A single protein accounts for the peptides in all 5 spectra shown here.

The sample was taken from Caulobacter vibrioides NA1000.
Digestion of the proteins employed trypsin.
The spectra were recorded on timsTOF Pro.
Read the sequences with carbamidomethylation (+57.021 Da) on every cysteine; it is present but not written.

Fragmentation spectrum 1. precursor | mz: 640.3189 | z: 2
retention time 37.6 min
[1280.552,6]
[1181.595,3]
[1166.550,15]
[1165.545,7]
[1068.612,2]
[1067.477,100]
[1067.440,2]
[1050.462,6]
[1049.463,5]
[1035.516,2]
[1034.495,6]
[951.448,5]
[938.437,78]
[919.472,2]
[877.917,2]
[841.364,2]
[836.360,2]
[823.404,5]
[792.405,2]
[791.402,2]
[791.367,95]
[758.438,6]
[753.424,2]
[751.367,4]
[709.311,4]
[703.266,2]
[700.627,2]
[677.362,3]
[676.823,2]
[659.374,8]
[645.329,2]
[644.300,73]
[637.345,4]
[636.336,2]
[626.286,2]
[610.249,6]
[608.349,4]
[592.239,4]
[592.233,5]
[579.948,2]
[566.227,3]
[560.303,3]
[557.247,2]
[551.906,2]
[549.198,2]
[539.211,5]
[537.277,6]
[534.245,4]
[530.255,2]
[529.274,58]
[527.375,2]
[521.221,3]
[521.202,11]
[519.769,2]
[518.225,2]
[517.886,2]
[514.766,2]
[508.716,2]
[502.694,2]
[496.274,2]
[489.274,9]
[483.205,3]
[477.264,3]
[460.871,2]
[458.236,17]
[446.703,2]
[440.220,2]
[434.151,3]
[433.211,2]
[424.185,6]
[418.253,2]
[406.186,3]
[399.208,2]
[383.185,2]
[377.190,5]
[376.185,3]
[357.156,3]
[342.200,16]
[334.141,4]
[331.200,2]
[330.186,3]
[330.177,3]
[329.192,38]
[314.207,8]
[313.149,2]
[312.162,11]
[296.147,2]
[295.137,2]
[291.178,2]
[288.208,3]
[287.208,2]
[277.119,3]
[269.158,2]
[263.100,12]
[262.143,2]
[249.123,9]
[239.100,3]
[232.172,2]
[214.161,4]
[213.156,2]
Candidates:
1. IVEFFDAEPGR - 99%
What each peak is: 213.156 -> b2, 249.123 -> internal-EF-CO, 277.119 -> internal-EF, 312.162 -> y3-NH3, 314.207 -> a3, 329.192 -> y3, 334.141 -> internal-FDA, 342.200 -> b3, 376.185 -> internal-VEF, 424.185 -> internal-EFF, 440.220 -> y4-H2O, 458.236 -> y4, 489.274 -> b4, 529.274 -> y5, 534.245 -> y9²⁺, 539.211 -> internal-EFFD, 626.286 -> y6-H2O, 636.336 -> b5, 644.300 -> y6, 751.367 -> b6, 791.367 -> y7, 938.437 -> y8, 951.448 -> b8, 1049.463 -> y9-H2O, 1050.462 -> y9-NH3, 1067.477 -> y9, 1166.550 -> y10

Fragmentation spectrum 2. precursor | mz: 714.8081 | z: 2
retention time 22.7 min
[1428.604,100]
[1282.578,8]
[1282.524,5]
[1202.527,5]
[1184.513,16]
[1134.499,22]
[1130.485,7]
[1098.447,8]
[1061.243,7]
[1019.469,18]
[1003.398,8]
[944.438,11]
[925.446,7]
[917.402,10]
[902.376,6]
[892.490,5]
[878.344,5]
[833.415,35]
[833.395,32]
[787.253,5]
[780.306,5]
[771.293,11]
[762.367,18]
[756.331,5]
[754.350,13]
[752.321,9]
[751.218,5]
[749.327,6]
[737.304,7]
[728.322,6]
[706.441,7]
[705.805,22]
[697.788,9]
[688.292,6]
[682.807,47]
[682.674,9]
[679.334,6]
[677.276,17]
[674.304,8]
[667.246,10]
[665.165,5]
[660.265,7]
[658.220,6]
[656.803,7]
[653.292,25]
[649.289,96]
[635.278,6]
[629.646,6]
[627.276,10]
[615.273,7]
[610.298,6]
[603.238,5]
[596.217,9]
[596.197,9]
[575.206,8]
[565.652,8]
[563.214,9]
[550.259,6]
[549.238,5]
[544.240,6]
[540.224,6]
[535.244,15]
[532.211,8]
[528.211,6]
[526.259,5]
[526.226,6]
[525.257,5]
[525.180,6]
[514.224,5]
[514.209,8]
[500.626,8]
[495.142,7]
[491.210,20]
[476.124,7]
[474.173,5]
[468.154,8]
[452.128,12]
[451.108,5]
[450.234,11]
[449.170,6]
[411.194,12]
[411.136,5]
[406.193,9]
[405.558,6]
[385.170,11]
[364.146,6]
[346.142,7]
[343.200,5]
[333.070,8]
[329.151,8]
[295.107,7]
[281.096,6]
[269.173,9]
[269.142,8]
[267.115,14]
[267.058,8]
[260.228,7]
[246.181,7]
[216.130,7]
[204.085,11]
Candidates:
1. M(+15.99)FDGEAINSSEGR - 99%
What each peak is: 267.115 -> a2, 295.107 -> b2, 535.244 -> y5, 596.197 -> b5, 603.238 -> b6-CH4SO, 649.289 -> y6, 667.246 -> b6, 682.807 -> precursor-CH4SO²⁺, 705.805 -> precursor-H2O²⁺, 752.321 -> a7, 762.367 -> y7, 780.306 -> b7, 833.415 -> y8, 944.438 -> y9-H2O, 1019.469 -> y10, 1134.499 -> y11, 1428.604 -> precursor

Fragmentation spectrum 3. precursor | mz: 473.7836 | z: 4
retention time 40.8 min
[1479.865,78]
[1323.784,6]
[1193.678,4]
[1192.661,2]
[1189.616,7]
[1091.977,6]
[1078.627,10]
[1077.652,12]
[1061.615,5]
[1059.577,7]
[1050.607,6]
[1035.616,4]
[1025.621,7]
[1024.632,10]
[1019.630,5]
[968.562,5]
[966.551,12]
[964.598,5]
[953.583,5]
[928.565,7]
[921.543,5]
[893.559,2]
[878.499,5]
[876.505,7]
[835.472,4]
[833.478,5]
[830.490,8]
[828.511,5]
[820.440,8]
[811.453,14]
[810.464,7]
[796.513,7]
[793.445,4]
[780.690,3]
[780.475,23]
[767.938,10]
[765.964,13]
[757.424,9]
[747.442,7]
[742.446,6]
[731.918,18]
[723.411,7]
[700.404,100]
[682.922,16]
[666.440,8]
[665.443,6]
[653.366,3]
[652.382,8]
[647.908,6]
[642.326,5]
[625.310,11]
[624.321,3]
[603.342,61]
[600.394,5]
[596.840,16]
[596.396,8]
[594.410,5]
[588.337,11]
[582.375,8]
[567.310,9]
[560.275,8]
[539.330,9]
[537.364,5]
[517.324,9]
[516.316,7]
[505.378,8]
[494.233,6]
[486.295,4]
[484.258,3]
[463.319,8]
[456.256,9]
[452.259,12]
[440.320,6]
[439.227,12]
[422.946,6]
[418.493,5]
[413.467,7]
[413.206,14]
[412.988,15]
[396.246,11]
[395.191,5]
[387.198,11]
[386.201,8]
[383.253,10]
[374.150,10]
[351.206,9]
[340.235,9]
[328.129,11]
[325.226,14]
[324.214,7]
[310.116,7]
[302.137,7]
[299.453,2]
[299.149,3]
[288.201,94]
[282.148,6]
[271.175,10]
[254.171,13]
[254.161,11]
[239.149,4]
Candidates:
1. LLWDALRPVKPSIDLR - 99%
What each peak is: 271.175 -> y2-NH3, 288.201 -> y2, 325.226 -> internal-PVK, 386.201 -> y3-NH3, 413.206 -> internal-PSID, 456.256 -> internal-DALR, 516.316 -> y4, 603.342 -> y5, 682.922 -> y12²⁺, 700.404 -> y6, 731.918 -> y13-NH3²⁺, 811.453 -> y7-NH3, 833.478 -> y14²⁺, 1024.632 -> y9, 1479.865 -> y13

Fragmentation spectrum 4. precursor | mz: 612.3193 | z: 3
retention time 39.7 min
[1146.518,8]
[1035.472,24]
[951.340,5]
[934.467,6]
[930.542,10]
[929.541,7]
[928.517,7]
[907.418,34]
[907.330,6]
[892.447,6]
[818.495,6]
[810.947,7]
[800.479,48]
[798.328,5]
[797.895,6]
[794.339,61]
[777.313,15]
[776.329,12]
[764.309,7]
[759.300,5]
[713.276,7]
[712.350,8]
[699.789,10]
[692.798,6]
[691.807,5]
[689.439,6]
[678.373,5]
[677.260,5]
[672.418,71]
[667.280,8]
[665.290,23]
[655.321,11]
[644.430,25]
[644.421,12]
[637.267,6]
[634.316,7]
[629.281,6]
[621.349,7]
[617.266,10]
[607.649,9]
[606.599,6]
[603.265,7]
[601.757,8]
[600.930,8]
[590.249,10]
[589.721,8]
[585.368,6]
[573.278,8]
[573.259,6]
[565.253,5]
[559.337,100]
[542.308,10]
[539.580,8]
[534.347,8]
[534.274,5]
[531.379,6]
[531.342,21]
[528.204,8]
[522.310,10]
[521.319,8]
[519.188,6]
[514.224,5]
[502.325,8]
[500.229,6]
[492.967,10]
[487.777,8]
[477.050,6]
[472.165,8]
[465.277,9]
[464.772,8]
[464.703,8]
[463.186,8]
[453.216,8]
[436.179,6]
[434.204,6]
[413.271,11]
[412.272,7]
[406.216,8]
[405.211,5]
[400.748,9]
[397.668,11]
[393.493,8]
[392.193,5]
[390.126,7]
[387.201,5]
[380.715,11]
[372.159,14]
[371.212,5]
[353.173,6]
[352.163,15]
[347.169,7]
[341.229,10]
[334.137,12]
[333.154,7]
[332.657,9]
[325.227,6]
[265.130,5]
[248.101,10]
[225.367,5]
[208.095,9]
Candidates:
1. RLAAFLQQLEMESNGK - 99%
What each peak is: 333.154 -> y6²⁺, 341.229 -> b3, 387.201 -> y4-H2O, 397.668 -> y7²⁺, 400.748 -> b7²⁺, 405.211 -> y4, 412.272 -> b4, 464.772 -> b8²⁺, 465.277 -> b8²⁺+i, 521.319 -> b9²⁺, 531.342 -> a5, 542.308 -> b5-NH3, 559.337 -> b5, 573.259 -> y10-H2O²⁺, 644.421 -> a6, 665.290 -> y6, 672.418 -> b6, 712.350 -> y12²⁺, 776.329 -> y7-H2O, 777.313 -> y7-NH3, 794.339 -> y7, 800.479 -> b7, 907.418 -> y8, 1035.472 -> y9, 1146.518 -> y10-NH3

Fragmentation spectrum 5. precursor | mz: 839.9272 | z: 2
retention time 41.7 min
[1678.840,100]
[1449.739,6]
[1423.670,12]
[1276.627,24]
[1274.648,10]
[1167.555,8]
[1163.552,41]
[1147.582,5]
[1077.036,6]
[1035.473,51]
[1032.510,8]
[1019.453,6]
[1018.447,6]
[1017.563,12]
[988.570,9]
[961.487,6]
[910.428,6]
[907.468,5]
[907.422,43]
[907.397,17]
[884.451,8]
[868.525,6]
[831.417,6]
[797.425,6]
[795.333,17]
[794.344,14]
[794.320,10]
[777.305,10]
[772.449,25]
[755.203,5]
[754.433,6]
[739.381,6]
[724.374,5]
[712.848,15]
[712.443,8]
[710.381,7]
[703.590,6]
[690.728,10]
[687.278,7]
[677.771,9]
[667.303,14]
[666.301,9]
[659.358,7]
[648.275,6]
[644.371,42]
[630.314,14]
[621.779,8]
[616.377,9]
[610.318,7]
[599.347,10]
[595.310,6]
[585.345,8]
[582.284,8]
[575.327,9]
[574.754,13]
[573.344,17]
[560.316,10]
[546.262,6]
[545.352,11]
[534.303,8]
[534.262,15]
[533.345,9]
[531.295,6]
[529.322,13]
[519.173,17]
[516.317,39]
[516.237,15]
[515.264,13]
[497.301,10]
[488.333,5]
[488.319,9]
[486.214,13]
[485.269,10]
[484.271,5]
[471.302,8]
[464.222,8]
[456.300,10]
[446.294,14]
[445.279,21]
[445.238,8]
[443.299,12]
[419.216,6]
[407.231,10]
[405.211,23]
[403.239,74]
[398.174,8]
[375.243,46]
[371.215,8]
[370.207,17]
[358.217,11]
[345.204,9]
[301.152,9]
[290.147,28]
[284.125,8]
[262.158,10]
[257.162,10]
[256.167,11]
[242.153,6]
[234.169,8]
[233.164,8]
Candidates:
1. LAAFLQQLEMESNGK - 99%
What each peak is: 256.167 -> b3, 301.152 -> y3-NH3, 370.207 -> internal-LQQ, 375.243 -> a4, 403.239 -> b4, 405.211 -> y4, 516.237 -> y5-H2O, 516.317 -> b5, 534.262 -> y5, 644.371 -> b6, 648.275 -> y6-NH3, 754.433 -> b7-H2O, 772.449 -> b7, 777.305 -> y7-NH3, 794.344 -> y7, 831.417 -> precursor-NH3²⁺, 907.422 -> y8, 1018.447 -> y9-NH3, 1019.453 -> y9-NH3+i, 1035.473 -> y9, 1163.552 -> y10, 1274.648 -> b11, 1276.627 -> y11, 1423.670 -> y12

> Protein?
Glucose-6-phosphate isomerase (pgi, B8GY92).

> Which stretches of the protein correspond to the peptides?
IVEFFDAEPGR (23-33), MFDGEAINSSEGR (77-89), LLWDALRPVKPSIDLR (159-174), RLAAFLQQLEMESNGK (338-353), LAAFLQQLEMESNGK (339-353).

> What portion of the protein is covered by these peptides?
Covered: 56 of 539 residues = 10%.